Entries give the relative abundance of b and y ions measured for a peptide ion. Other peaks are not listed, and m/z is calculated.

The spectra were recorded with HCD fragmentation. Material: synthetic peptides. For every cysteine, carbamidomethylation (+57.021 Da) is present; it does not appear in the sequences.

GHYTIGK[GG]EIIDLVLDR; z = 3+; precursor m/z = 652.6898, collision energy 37
175.1190	42	y1
195.0876	72	b2
290.1459	5	y2
358.1510	32	b3
403.2299	20	y3
436.2247	2	b7++
459.1987	21	b4
500.7460	4	b8++
502.2984	28	y4
557.2880	2	b9++
572.2827	15	b5
615.3824	64	y5
629.3042	15	b6
730.4094	100	y6
843.4935	84	y7
871.4421	5	b7
956.5775	31	y8
1000.4847	14	b8
1085.6201	24	y9
1113.5687	4	b9
1384.7794	3	y11

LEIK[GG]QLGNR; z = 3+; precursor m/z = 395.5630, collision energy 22
175.1190	12	y1
243.1339	61	b2
289.1619	6	y2
299.6816	10	b4++
346.1833	100	y3
356.2180	15	b3
363.7109	12	b5++
415.2356	26	y6++
459.2674	68	y4
471.7776	67	y7++
536.2989	20	y8++
587.3260	30	y5
598.3559	10	b4
726.4145	18	b5
829.4639	10	y6

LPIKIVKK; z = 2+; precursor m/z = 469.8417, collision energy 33
147.1128	35	y1
211.1441	34	b2
275.2078	16	y2
308.2312	2	y5++
324.2282	4	b3
364.7733	4	y6++
374.2762	13	y3
413.2997	100	y7++
452.3231	27	b4
487.3603	22	y4
565.4072	9	b5
615.4552	50	y5
664.4756	9	b6
728.5392	34	y6
792.5706	2	b7
825.5920	31	y7

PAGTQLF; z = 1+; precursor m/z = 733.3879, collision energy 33
166.0863	26	y1
169.0972	31	b2
226.1186	44	b3
279.1703	6	y2
327.1663	55	b4
407.2289	8	y3
455.2249	100	b5
568.3090	61	b6

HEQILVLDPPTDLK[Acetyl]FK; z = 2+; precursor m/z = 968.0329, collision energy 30
267.1088	15	b2
294.1812	7	y2
395.1674	11	b3
464.2867	4	y3
508.2514	17	b4
577.3708	4	y4
621.3355	19	b5
692.3978	4	y5
720.4039	26	b6
833.4880	12	b7
948.5149	31	b8
987.5510	100	y8
1102.5779	10	y9
1215.6620	12	y10
1314.7303	11	y11
1427.8145	9	y12

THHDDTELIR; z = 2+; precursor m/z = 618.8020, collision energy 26
175.1190	6	y1
239.1139	81	b2
376.1728	14	b3
401.2871	3	y3
491.1997	3	b4
499.7487	68	y8++
568.2782	28	y9++
606.2267	4	b5
631.3774	10	y5
746.4043	8	y6
836.3170	3	b7
861.4312	28	y7
949.4010	1	b8
998.4902	100	y8
1062.4851	3	b9

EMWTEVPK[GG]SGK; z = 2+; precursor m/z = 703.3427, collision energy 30
147.1128	1	y1
204.1343	2	y2
261.0904	11	b2
291.1663	7	y3
447.1697	6	b3
533.3042	4	y4
548.2173	4	b4
573.3011	4	y9++
630.3569	100	y5
677.2599	3	b5
729.4254	26	y6
776.3284	1	b6
858.4680	22	y7
959.5156	38	y8
1145.5950	11	y9

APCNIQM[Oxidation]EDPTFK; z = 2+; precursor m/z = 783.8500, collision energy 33
147.1128	11	y1
169.0972	10	b2
294.1812	25	y2
329.1278	14	b3
395.2289	8	y3
443.1707	17	b4
492.2816	100	y4
556.2548	15	b5
607.3086	10	y5
684.3134	6	b6
699.8051	2	y11++
736.3512	8	y6
748.3314	21	y12++
883.3866	13	y7
1011.4452	23	y8
1075.4183	15	b9
1124.5293	8	y9
1238.5721	10	y10
1398.6028	8	y11

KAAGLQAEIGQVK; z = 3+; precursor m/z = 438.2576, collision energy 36
147.1128	22	y1
200.1394	9	b2
246.1812	43	y2
271.1765	16	b3
272.6763	2	y5++
328.1979	57	b4
374.2398	6	y3
431.2613	100	y4
441.2820	81	b5
534.2958	1	b11++
544.3453	61	y5
569.3406	26	b6
640.3777	13	b7
673.3879	19	y6
744.4250	24	y7
769.4203	7	b8

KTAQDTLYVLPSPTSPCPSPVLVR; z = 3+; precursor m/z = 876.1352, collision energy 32
175.1190	10	y1
274.1874	3	y2
292.2000	1	y5++
384.2423	2	y7++
387.2714	5	y3
429.2456	2	b4
461.2375	3	b8++
464.2577	8	y8++
510.7717	3	b9++
512.7841	27	y9++
544.2725	6	b5
556.3000	13	y10++
583.3926	11	y5
645.3203	4	b6
655.3503	40	y12++
670.4246	4	y6
698.8663	6	y13++
747.3927	21	y14++
758.4043	24	b7
767.4774	71	y7
803.9347	8	y15++
921.4677	34	b8
927.5081	12	y8
1020.5360	50	b9
1024.5608	100	y9
1111.5929	20	y10
1133.6201	42	b10
1212.6405	9	y11
1309.6932	23	y12
1317.7048	8	b12
1396.7253	8	y13
1493.7781	30	y14
1602.8374	1	b15
1606.8622	1	y15

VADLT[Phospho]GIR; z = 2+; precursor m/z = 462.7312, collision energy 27
171.1128	65	b2
175.1190	15	y1
286.1397	26	b3
288.2030	2	y2
345.2245	31	y3
377.6784	5	y6++
399.2238	3	b4
413.1969	11	y7++
526.2385	10	y4
639.3226	17	y5
754.3495	100	y6
825.3866	92	y7

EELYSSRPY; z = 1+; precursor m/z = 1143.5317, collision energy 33
259.0925	31	b2
279.1339	49	y2
372.1765	46	b3
435.2350	7	y3
522.2671	11	y4
535.2399	15	b4
609.2991	9	y5
622.2719	7	b5
772.3624	6	y6
865.4050	100	b7
885.4465	68	y7
962.4578	16	b8
1014.4891	30	y8